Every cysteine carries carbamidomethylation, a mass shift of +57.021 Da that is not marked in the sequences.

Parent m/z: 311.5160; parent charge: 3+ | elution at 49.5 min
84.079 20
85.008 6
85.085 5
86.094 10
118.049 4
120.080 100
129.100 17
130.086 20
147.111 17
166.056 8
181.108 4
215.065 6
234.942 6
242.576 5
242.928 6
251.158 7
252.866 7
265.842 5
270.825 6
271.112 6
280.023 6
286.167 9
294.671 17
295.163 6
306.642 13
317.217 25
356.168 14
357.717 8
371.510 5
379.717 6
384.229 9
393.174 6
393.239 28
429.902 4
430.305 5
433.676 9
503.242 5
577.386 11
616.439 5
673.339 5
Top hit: FAHFLGIK
Estimated confidence: near certain
Error: -1.9 ppm; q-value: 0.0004; Protein: DEAD-box ATP-dependent RNA helicase 21 (L484_008985, W9QT89); Measured neutral mass: 931.526 Da
Fragment assignments: 84.079 immonium K-NH3; 86.094 immonium L/I; 120.080 immonium F; 129.100 y1-H2O; 130.086 y1-NH3; 147.111 y1; 317.217 y3; 356.168 b3; 357.717 y6++; 393.239 y7++; 430.305 y4; 503.242 b4; 673.339 b6

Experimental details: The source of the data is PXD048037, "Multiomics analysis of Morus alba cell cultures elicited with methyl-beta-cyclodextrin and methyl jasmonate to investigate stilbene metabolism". The sample derives from Morus alba. Enzymatic digestion was performed using trypsin. Instrument used: 6550 iFunnel Q-TOF LC/MS. Fragmentation used: CID.